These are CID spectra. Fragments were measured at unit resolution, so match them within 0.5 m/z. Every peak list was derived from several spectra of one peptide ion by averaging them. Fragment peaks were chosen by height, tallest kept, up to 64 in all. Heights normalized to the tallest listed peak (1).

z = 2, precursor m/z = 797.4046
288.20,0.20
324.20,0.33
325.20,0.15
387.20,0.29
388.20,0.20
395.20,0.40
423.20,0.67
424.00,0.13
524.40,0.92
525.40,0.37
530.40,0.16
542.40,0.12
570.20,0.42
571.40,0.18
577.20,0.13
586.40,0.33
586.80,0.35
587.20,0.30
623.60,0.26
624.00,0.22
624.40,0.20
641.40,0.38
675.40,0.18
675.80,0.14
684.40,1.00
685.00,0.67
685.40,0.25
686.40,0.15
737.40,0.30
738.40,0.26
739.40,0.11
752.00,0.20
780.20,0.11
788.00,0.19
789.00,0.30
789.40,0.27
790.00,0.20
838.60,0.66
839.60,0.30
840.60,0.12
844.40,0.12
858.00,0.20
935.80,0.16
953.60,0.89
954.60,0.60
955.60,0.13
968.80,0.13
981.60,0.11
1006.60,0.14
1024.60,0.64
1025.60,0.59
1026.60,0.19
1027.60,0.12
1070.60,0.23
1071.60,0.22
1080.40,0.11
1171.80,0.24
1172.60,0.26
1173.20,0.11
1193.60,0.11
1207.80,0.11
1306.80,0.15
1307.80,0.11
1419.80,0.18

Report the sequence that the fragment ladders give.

Precursor m/z 797.4046, charge 2+, neutral mass 1592.795 Da.

y-ion series, C-terminus onward, starting at 19.018 (water plus a proton):
y2 288.20: +269.18 = a gap that may be L/I + R (this step gives no order)
y3 387.20: +99.00 = V
y4 524.40: +137.20 = H
y5 623.60: +99.20 = V
y6 737.40: +113.80 = N
y7 838.60: +101.20 = T
y8 953.60: +115.00 = D
y9 1024.60: +71.00 = A
y10 1171.80: +147.20 = F
From the last y ion to the whole peptide (MH+): 422.00 = a gap, not read here

b-ion ladder, read starting at the N-terminus, from a single proton (1.007):
b? 324.20: +323.19 = a gap that may be H + W (this step gives no order)
b? 423.20: +99.00 = V
b? 570.20: +147.00 = F
b? 641.40: +71.20 = A
b? 1070.60: +429.20 = a gap, not read here
b? 1306.80: +236.20 = a gap that may be H + V (this step gives no order)
b? 1419.80: +113.00 = L/I
Gap from the last b ion to MH+ - H2O: 155.99 = R

So far the sequence reads [gap 323.19]VFADTNVHVLR, with masses in place of the unread parts. L = Leu or Ile.

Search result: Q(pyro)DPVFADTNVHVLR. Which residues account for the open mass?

Q(pyro)DP weighs 323.112, for the gap of 323.19.
Peptide mass: 1592.795 Da (calculated).

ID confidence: confident
Peak assignments:
684.40,y12++
524.40,y4
953.60,y8
423.20,b4
838.60,y7
1024.60,y9
954.60,y8 isotope
570.20,b5
641.40,b6
525.40,y4 isotope
586.80,y10++
324.20,b3
737.40,y6
839.60,y7 isotope
387.20,y3
623.60,y5
1171.80,y10
1070.60,b10
288.20,y2
1419.80,b13
1306.80,b12
1006.60,y9-H2O
542.40,a5
1307.80,b12 isotope